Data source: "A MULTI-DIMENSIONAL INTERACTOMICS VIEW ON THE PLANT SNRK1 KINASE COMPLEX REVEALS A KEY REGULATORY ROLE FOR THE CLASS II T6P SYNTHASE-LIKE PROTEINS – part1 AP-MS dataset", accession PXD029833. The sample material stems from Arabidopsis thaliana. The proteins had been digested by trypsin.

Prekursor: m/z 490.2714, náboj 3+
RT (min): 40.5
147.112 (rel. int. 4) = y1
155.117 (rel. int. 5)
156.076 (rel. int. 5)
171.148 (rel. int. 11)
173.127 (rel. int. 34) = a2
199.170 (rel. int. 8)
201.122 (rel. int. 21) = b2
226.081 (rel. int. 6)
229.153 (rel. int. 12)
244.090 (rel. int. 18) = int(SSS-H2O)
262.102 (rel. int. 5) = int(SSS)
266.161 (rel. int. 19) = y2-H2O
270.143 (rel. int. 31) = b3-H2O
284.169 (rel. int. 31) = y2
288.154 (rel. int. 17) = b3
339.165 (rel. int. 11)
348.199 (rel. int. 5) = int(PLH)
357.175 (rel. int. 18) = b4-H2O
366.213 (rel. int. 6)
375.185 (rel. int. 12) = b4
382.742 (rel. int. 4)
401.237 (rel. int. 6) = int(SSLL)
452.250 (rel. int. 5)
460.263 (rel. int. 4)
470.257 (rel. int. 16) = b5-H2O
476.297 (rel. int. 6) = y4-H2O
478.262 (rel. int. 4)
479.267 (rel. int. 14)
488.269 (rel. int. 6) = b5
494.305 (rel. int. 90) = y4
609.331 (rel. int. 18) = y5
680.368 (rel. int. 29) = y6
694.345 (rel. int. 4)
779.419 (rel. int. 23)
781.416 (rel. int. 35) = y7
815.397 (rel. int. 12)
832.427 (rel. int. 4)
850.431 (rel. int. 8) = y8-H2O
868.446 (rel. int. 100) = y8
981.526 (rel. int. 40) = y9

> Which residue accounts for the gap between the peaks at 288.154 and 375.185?
The residue matching the gap of 87.031 is serine (S), residue mass 87.032.

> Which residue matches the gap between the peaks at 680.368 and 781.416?
It works out to 101.048, which fits threonine (T) (residue mass 101.048).

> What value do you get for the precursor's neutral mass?
With 1.00728 as the proton mass, (m/z − 1.00728) × 3 = 1467.792 Da.

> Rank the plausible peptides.
LSSSLLSTADPLHK (very strong, 99%)

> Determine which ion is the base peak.
m/z 868.446 corresponds to y8, i.e. the last 8 residues (STADPLHK), charge 1+.

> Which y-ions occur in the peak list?
y1, y2, y4, y5, y6, y7, y8 and y9.

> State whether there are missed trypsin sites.
Missed cleavages: none.